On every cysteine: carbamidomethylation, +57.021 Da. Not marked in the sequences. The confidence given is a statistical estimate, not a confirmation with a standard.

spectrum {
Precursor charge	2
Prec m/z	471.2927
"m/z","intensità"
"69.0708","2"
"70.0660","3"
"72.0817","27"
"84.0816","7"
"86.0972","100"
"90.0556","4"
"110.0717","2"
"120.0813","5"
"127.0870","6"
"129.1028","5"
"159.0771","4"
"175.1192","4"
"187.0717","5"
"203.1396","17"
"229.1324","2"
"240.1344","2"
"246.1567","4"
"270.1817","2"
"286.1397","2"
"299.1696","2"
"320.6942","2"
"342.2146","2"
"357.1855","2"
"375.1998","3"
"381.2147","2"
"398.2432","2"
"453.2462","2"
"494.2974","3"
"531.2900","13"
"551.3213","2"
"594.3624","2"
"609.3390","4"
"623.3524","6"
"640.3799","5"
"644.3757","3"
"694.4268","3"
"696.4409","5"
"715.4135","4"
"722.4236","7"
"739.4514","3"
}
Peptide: IGK(carb)QLGVIA
Est. probability: 0.75
Next best: (carb)-IGKQLGVIA - 0.15
Same sequence; the site is what is uncertain.
Precursor neutral mass: 940.571 Da
Peak labels for the first candidate: {"90.0556": "y1", "203.1396": "y2", "342.2146": "b3", "640.3799": "b6", "320.6942": "b6++", "739.4514": "b7", "453.2462": "b4-NH3", "623.3524": "b6-NH3", "722.4236": "b7-NH3", "229.1324": "GK(carb) internal", "270.1817": "LGV internal", "299.1696": "QLG internal", "357.1855": "GK(carb)Q internal", "398.2432": "QLGV internal", "72.0817": "imm. V", "86.0972": "imm. L/I"}

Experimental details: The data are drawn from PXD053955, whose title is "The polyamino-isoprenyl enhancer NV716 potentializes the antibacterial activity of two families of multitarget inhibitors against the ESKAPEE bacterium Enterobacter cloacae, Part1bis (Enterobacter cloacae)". Derived from Enterobacter cloacae. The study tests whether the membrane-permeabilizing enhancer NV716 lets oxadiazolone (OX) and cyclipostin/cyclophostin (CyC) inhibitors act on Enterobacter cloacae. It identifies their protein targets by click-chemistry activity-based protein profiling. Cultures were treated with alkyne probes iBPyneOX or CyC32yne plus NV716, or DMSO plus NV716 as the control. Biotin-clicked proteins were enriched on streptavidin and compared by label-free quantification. Experimental condition: strain: ATCC 23355; material: cell lysate; extract: streptavidin enrichment of click-labelled proteins. Proteins were subjected to digestion with trypsin. Instrument used: Q Exactive Plus. Note that fragments of known charge are reported as if singly charged.